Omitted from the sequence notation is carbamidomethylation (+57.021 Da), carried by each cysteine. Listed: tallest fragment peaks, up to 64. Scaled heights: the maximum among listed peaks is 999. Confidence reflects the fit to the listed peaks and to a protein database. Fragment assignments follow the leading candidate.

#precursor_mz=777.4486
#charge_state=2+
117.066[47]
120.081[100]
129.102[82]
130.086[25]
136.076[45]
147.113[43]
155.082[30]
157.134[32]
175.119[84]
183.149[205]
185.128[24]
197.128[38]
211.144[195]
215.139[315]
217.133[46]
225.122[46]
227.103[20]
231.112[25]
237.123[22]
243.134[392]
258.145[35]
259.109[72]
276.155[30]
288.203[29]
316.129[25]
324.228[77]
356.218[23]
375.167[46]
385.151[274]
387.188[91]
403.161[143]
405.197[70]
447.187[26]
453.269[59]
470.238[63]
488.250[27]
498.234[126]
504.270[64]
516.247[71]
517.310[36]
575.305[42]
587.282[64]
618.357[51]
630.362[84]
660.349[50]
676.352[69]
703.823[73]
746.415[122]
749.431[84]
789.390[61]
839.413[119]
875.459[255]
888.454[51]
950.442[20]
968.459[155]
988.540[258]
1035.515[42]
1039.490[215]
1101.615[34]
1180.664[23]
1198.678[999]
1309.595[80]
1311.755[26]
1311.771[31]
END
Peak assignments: 175.119 -> y1; 288.203 -> y2; 517.310 -> y4; 618.357 -> y5; 746.415 -> y6; 875.459 -> y7; 988.540 -> y8; 1198.678 -> y10; 1311.771 -> y11; 243.134 -> b2; 356.218 -> b3; 453.269 -> b4; 1180.664 -> y10-H2O; 225.122 -> b2-H2O; 215.139 -> a2; 183.149 -> int IP-CO; 211.144 -> int IP; 324.228 -> int IIP
Suggested sequence: EIIPLLEQTTQLR (70%) or EILPLLEQTTQLR (30%)
Precursor neutral mass: 1552.883 Da

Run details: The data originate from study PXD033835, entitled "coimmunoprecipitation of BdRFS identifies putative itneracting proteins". The analysed material came from Brachypodium distachyon. The study looks for proteins that interact with the Brachypodium distachyon Regulator of Stress and Flowering protein (BdRFS) in healthy leaf tissue. An N-terminally His-SUMO-tagged BdRFS, truncated by its first 45 residues to make it soluble, was used as bait for co-immunoprecipitation, and the eluted proteins were identified by LC-MS/MS. Experimental condition: material: leaf; health: healthy; extract: co-immunoprecipitation eluate, in-gel trypsin digest. Enzyme used for proteolysis: trypsin. Instrument of acquisition: Q Exactive HF. The peak lists were processed by MaxQuant, which moves fragments of known charge to their 1+ m/z.